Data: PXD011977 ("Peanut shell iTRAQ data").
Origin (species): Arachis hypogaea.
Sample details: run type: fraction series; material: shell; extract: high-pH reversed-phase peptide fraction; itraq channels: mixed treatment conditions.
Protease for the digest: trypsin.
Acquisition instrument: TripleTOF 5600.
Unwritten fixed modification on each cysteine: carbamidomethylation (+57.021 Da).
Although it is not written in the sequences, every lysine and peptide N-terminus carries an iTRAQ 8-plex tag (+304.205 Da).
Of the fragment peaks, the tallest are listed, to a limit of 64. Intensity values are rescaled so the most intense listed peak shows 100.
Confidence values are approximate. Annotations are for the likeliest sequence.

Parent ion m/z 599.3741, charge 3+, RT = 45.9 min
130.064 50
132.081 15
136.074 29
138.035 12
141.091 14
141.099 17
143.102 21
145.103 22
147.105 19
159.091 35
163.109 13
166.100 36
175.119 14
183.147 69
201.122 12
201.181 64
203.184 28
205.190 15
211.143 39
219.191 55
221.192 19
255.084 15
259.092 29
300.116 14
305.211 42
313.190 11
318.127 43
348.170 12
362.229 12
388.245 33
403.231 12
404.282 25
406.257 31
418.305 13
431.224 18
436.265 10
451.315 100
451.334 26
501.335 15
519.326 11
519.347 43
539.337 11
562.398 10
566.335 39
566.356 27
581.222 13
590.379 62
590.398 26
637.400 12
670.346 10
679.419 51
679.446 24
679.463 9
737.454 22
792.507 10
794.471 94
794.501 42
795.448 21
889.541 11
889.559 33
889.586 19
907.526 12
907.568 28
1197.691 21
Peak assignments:
whole tag	305.21
y4-NH3²⁺	388.25
b1	406.26
y1	451.32
b2-H2O	501.34
b2	519.35
a3	562.40
y2	566.34
b3	590.38
y3	679.42
b4	737.45
y4	792.51
b5	794.47
b6-H2O	889.54
y5	889.56
b6	907.57
First choice: TLAFGIPIIDK
Estimated confidence: 0.99
Modifications: only the fixed ones; Precursor mass error: -3.6 ppm; Bond coverage: 10 of 10; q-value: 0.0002; Precursor neutral mass: 1795.100 Da; Order taken from the database: none